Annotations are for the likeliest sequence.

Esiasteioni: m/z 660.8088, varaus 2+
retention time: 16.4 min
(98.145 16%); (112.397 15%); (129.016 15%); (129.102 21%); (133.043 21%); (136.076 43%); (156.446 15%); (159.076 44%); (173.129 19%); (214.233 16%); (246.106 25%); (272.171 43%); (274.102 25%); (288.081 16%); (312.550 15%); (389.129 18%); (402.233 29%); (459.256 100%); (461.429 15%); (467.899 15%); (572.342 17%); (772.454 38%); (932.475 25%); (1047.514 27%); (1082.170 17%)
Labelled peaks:
* 459.256 = y5
* 159.076 = b2
* 772.454 = y8
* 402.233 = y4
* 1047.514 = y10
* 274.102 = b3
* 246.106 = a3
* 932.475 = y9
* 133.043 = imm(C(cam))
* 129.102 = y1-H2O
* 389.129 = b4
* 572.342 = y6
* 288.081 = internal GDD
Proposed sequence: TGDDC(+57.02)ISIGPGTK - 99%
Molecular formula: C53H89N15O22S
Error: +0.2 ppm
Bonds covered: 7 of 12
Residues the ladder does not order: T1-G2, I6-S7, P10-K13

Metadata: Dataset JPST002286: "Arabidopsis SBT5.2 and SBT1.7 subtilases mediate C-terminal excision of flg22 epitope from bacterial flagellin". Recorded for this sample: organism: Arabidopsis thaliana; strain: Columbia; material: native 2D gel piece of submerged culture medium; genotype: wild type; medium: B5 liquid medium with 1% sucrose; extract: in-gel Lys-C/trypsin digest. The enzyme used for digestion was trypsin. MS instrument: Q Exactive | fragmentation: HCD.